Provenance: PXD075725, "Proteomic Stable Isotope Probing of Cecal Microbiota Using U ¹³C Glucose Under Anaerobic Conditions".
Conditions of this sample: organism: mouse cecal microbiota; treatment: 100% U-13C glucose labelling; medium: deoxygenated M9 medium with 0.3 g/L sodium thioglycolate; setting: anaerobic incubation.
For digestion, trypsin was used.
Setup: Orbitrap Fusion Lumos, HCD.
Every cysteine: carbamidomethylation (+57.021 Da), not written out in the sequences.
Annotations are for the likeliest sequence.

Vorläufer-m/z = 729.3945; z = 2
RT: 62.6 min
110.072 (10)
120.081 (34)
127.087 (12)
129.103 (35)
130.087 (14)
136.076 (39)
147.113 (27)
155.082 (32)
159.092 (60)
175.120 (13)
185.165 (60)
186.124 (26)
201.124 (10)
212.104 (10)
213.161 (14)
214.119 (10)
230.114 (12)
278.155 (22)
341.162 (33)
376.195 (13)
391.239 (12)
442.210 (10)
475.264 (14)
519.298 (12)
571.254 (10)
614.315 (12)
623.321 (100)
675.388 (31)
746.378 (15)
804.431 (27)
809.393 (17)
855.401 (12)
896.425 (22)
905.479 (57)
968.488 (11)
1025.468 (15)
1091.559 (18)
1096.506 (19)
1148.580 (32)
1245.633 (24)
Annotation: 147.113 [y_1 +K], 278.155 [y_2 +M], 391.239 [y_3 +L], 519.298 [y_4 +Q], 675.388 [y_6 +GV], 804.431 [y_7 +E], 905.479 [y_8 +T], 1091.559 [y_9 +W], 1148.580 [y_10 +G], 1245.633 [y_11 +P], 623.321 [y_11++], 213.161 [b_2 +VI], 129.103 [y_1-H2O], 130.087 [y_1-NH3], 614.315 [y_11-H2O++], 185.165 [a_2], 127.087 [int(PG-CO)], 155.082 [int(PG)], 341.162 [int(PGW)], 442.210 [int(PGWT)], 571.254 [int(PGWTE)], 159.092 [imm W]
Ranking:
1. VIPGWTEGVQLMK (99%)
Modified residues: none
Chemical formula: C67H108N16O18S
Calculated monoisotopic mass: 1456.7748 Da
Precursor mass error: -0.3 ppm
Intensity explained: 68%
Backbone bonds with an ion: 10 of 12
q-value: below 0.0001
Measured neutral mass: 1456.774 Da
Order taken from the database: V1-I2, G8-V9